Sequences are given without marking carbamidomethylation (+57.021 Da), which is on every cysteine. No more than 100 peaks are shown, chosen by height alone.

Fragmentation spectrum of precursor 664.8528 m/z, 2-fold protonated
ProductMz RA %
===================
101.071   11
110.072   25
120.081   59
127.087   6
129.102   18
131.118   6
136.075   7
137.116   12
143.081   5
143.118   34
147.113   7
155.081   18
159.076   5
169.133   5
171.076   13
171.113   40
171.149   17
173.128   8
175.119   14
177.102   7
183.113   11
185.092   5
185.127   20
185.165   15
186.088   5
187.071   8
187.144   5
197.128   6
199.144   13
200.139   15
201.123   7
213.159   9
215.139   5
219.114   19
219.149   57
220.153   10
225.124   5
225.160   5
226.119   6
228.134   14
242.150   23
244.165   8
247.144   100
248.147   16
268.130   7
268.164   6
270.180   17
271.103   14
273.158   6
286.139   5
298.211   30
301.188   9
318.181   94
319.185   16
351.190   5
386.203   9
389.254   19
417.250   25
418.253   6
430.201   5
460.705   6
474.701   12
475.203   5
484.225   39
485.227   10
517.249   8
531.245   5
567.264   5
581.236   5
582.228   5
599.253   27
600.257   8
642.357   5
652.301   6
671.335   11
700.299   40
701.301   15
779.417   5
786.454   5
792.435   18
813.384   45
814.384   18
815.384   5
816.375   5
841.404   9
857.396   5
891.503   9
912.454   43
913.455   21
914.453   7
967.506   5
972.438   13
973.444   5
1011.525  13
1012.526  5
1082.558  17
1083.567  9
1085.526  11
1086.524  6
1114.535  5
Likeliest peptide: VFAVVITDGRHD
How sure: 0.99
Next best: none
PTMs: none
Formula: C59H93N17O18
Calculated mass: 1327.6884 Da
Precursor mass error: +2.0 ppm
Bond coverage: 8 of 11
Source protein: Collagen alpha-2(VI) chain (COL6A2, P12110)
Observed mass: 1327.691 Da
Order not fixed by the main ion series: V1-F2, G9-R10, H11-D12
Annotation: 271.103 -> y(2)+, 484.225 -> y(4)+, 599.253 -> y(5)+, 700.299 -> y(6)+, 813.384 -> y(7)+, 912.454 -> y(8)+, 1011.525 -> y(9)+, 1082.558 -> y(10)+, 247.144 -> b(2)+, 318.181 -> b(3)+, 417.250 -> b(4)+, 581.236 -> y(5)-H2O+, 582.228 -> y(5)-NH3+, 219.149 -> a(2)+, 389.254 -> a(4)+, 143.118 -> int(AV-CO), 171.113 -> int(AV), 171.149 -> int(VV-CO), 185.165 -> int(VI-CO), 187.144 -> int(IT-CO), 197.128 -> int(IT-H2O), 199.144 -> int(VV), 213.159 -> int(VI), 215.139 -> int(IT), 219.114 -> int(FA), 270.180 -> int(AVV), 351.190 -> int(GRH), 430.201 -> int(TDGR), 110.072 -> immonium H, 120.081 -> immonium F, 220.153 -> a(2)+ isotope, 248.147 -> b(2)+ isotope, 319.185 -> b(3)+ isotope, 418.253 -> b(4)+ isotope, 485.227 -> y(4)+ isotope, 600.257 -> y(5)+ isotope, 701.301 -> y(6)+ isotope, 814.384 -> y(7)+ isotope, 815.384 -> y(7)+ 2nd isotope, 913.455 -> y(8)+ isotope, 914.453 -> y(8)+ 2nd isotope, 1012.526 -> y(9)+ isotope, 1083.567 -> y(10)+ isotope

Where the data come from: Taxon: Homo sapiens. The sample: material: breast tumour tissue (FFPE) spiked with super-SILAC mix. MS2 fragmentation method: HCD.